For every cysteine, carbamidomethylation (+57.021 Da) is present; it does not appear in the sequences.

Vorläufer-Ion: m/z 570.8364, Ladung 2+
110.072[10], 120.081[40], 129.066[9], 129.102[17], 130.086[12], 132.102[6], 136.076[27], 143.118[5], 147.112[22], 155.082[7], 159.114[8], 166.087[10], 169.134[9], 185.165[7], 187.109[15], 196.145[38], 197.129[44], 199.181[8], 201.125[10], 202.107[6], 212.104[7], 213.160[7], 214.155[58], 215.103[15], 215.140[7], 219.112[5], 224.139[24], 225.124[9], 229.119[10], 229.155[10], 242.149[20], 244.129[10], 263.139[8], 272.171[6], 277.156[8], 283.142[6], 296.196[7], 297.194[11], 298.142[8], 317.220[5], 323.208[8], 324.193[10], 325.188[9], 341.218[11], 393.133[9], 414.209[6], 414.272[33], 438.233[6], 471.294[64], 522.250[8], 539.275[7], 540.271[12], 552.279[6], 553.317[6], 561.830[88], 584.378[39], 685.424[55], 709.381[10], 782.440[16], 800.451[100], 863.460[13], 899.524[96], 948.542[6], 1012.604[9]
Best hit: QLVDTLGPGLK [confident, 99%]
Monoisotopic mass: 1139.6550 Da | Precursor error: +2.8 ppm | Matched intensity: 73% | Cleavages seen: 9 of 10 | Organism: Danio rerio | Specificity: one end was not made by the enzyme | Order taken from the database: G9-L10
Fragment annotation: y8+ (800.45), y9+ (899.52), prec-H2O++ (561.83), y5+ (471.29), a2+ (214.16), y7+ (685.42), int. TL-H2O (197.13), y6+ (584.38), y4+ (414.27), b2-H2O+ (224.14), y1+ (147.11), b2+ (242.15), y1-H2O+ (129.10), y8-H2O+ (782.44), int. VD-CO (187.11), int. VD (215.10), b9-H2O+ (863.46), y1-NH3+ (130.09), b5-NH3+ (540.27), b3+ (341.22), b3-NH3+ (324.19), b7-H2O+ (709.38), int. LGPG (325.19), b2-NH3+ (225.12), y10+ (1012.60), b3-H2O+ (323.21), int. LV (213.16), b5-H2O+ (539.28), int. LV-CO (185.17), int. GP (155.08), int. GPG (212.10), int. TL (215.14), b4-H2O+ (438.23), y3+ (317.22)

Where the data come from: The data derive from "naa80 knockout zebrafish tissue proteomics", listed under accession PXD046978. The sample was taken from Danio rerio. Tissue lysis in NP-40 buffer, reduction/alkylation, protein aggregation capture on magnetic beads, trypsin/LysC digestion, C18 desalting; nanoLC 50 cm C18, 195 min gradient, Orbitrap Exploris 480 DDA Top15 HCD. Sample conditions: material: gut; genotype: wild type. Digestion protease: trypsin. How were the spectra acquired? On Orbitrap Exploris 480, using HCD.